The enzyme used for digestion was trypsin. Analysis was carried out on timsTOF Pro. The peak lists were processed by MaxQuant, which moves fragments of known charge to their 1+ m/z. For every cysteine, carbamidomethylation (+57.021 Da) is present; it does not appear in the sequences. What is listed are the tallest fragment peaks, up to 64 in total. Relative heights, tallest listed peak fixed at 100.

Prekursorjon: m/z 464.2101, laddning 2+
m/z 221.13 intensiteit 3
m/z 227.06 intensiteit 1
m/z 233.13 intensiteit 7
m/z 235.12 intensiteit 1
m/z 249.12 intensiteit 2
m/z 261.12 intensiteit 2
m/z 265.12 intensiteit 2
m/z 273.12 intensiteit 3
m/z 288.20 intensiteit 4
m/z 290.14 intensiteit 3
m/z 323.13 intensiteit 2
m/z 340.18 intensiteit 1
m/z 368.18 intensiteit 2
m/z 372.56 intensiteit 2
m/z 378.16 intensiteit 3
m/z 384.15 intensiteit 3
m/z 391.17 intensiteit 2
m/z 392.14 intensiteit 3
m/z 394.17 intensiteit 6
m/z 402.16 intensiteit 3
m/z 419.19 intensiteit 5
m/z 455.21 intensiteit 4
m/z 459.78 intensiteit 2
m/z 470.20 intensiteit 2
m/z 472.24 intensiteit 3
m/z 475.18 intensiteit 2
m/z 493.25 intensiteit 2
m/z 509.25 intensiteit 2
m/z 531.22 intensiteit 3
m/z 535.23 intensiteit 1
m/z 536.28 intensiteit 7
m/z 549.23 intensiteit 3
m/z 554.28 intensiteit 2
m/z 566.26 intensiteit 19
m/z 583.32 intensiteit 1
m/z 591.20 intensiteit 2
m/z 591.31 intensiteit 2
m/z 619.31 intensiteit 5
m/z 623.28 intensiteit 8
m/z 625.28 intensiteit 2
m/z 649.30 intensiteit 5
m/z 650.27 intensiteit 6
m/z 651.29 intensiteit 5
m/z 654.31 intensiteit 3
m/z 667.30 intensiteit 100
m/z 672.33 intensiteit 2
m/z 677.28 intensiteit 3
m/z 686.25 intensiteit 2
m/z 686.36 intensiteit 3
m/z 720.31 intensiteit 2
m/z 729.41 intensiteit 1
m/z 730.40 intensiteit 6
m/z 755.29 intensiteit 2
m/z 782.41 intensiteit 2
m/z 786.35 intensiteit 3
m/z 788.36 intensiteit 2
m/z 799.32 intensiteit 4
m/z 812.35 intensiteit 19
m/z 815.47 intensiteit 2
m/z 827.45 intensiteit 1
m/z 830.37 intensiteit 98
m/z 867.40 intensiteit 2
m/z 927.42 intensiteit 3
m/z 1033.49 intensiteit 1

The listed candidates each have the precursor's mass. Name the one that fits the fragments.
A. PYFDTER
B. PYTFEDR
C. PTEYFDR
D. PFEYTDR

Choose B, PYTFEDR.

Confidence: firm
Matched peaks: 290.14 is y2, 419.19 is y3, 566.26 is y4, 667.30 is y5, 830.37 is y6, 261.12 is b2, 509.25 is b4, 273.12 is y2-17, 402.16 is y3-17, 549.23 is y4-17, 649.30 is y5-18, 650.27 is y5-17, 812.35 is y6-18, 233.13 is a2, 455.21 is precursor-18(2+), 927.42 is precursor, 265.12 is internal-YT, 378.16 is internal-TFE, 392.14 is internal-FED